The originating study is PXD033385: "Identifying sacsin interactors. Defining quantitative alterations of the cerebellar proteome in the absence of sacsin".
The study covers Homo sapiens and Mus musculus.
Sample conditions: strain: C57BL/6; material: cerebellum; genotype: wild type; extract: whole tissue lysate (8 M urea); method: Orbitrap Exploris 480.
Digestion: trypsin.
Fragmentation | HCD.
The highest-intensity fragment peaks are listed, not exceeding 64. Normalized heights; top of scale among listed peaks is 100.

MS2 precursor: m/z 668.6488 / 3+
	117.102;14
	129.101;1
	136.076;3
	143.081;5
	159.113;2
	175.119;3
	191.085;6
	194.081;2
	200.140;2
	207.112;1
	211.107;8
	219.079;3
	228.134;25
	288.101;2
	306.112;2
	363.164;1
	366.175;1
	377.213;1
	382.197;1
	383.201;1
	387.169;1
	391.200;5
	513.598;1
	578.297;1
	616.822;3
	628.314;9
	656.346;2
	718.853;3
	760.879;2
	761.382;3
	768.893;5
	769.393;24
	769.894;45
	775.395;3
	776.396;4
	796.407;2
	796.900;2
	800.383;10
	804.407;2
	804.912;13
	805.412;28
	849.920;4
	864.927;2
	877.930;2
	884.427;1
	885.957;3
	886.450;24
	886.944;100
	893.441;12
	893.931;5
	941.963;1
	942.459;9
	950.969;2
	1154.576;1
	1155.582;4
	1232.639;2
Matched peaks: y1-H2O = 129.101, Y immonium = 136.076, a2 = 191.085, b2 = 219.079, b3-H2O = 288.101, b3 = 306.112, b4-H2O = 387.169, y11²⁺ = 616.822, y13²⁺ = 718.853, y7 = 796.407, y14²⁺ = 800.383, y15²⁺ = 849.920, y16-H2O²⁺ = 884.427, y8 = 893.441, y11 = 1232.639
Peptide call: SMSVYCTPNKPSRTSMSK (prob. 90%)
Modified residues: none
Calculated monoisotopic mass: 2002.9275 Da
Mass error: -1.4 ppm
Intensity explained: 13%
Order not shown by the fragments: S1-M2, C6-T7, P8-K10, S12-K18